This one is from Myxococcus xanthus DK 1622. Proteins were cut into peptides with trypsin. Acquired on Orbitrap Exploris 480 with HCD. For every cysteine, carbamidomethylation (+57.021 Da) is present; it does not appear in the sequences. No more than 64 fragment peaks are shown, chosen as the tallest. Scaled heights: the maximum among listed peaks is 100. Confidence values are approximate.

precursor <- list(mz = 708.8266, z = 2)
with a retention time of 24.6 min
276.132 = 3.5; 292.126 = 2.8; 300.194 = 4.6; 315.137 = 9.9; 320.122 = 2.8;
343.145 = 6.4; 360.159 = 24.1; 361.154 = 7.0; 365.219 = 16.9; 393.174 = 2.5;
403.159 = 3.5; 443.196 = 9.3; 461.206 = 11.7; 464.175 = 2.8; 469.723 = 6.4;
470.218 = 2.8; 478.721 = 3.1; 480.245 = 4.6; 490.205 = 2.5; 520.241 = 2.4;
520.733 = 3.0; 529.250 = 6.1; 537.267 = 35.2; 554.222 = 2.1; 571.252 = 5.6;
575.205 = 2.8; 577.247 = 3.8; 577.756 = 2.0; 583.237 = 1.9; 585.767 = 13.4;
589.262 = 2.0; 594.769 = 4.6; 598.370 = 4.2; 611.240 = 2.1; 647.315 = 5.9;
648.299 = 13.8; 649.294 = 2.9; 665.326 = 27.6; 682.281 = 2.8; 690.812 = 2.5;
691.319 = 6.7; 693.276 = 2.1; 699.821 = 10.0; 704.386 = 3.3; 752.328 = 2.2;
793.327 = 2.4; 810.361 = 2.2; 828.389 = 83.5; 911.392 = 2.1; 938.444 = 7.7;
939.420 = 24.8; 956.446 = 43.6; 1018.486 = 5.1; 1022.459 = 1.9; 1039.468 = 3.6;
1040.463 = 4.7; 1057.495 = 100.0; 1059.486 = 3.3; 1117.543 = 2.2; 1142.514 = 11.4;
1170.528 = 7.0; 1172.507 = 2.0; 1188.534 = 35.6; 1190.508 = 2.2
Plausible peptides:
* DLMTQYQGDFAK | 99%
Mods: none | Elemental formula: C62H93N15O21S | Mass error: -0.3 ppm | Share of listed intensity explained: 83% | Bonds covered: 8 of 11 | Protein's organism: Myxococcus xanthus | Neutral mass: 1415.639 Da | Residues whose order the peaks leave open: D1-L2, F10-K12
Peak identities:
ion	m/z
int GDF	320.122
int MTQ-H2O	343.145
b3	360.159
int MTQ	361.154
y3	365.219
int TQY	393.174
b4-H2O	443.196
b4	461.206
int YQGD	464.175
y8-H2O++	469.723
y8-NH3++	470.218
y4	480.245
y5-NH3	520.241
y9-NH3++	520.733
y9++	529.250
y5	537.267
b5-H2O	571.252
y10-H2O++	585.767
b5	589.262
y10++	594.769
y6-H2O	647.315
y6-NH3	648.299
y6	665.326
precursor-H2O++	699.821
b6	752.328
y7	828.389
y8-H2O	938.444
y8-NH3	939.420
y8	956.446
y9-NH3	1040.463
y9	1057.495
y10-H2O	1170.528
y10	1188.534